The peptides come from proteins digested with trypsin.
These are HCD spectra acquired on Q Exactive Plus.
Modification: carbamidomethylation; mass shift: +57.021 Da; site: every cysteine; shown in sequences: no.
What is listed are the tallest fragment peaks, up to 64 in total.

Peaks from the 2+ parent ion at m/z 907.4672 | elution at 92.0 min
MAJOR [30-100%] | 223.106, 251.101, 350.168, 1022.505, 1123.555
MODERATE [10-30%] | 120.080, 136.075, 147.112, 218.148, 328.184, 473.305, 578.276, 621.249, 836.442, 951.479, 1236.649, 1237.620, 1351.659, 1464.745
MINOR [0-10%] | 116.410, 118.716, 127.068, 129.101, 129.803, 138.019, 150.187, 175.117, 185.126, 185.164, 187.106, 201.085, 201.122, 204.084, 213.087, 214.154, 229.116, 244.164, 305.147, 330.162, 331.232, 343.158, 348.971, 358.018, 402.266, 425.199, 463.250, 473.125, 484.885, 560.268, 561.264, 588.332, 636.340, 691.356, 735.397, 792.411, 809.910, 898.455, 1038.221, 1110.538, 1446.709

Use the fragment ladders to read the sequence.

The precursor at m/z 907.4672, charge 2+, has a neutral mass of 1812.920 Da.

y series, C-terminal residue first, counted from water plus a proton (19.018):
y1 147.112: +128.094 = K
y2 218.148: +71.036 = A
y3 331.232: +113.084 = L/I
y4 402.266: +71.034 = A
y5 473.305: +71.039 = A
y6 588.332: +115.027 = D
y7 735.397: +147.065 = F
y8 836.442: +101.045 = T
y9 951.479: +115.037 = D
y10 1022.505: +71.026 = A
y11 1123.555: +101.050 = T
y12 1236.649: +113.094 = L/I
y13 1351.659: +115.010 = D
y14 1464.745: +113.086 = L/I
Going from the last y ion to the whole peptide (MH+): 349.18 = a gap, left open

b ladder (N-terminus first), start = proton (1.007):
b2 251.101: +250.094 = a gap that may be S + Y (this step gives no order)
b3 350.168: +99.067 = V
b4 463.250: +113.082 = L/I
b5 578.276: +115.026 = D
b6 691.356: +113.080 = L/I
b7 792.411: +101.055 = T

Partial sequence: (250.094 Da)VLDLTADTFDAALAK. Each L may be isoleucine.

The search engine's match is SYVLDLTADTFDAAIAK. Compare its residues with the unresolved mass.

250.094 = SY (calculated 250.095)
The peptide's calculated mass is 1812.915 Da.

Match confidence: 0.99
Annotation: F immonium 120.080 | y1-H2O 129.101 | Y immonium 136.075 | y1 147.112 | int. AI 185.126 | y2-NH3 201.122 | y2 218.148 | a2 223.106 | int. LD 229.116 | b2 251.101 | int. VLD 328.184 | int. DLT 330.162 | y3 331.232 | b3 350.168 | y4 402.266 | b4 463.250 | y5 473.305 | b5-H2O 560.268 | b5 578.276 | y6 588.332 | b6 691.356 | y7 735.397 | b7 792.411 | y8 836.442 | parent-H2O 2+ 898.455 | y9 951.479 | y10 1022.505 | y11 1123.555 | y12 1236.649 | y13 1351.659 | y14 1464.745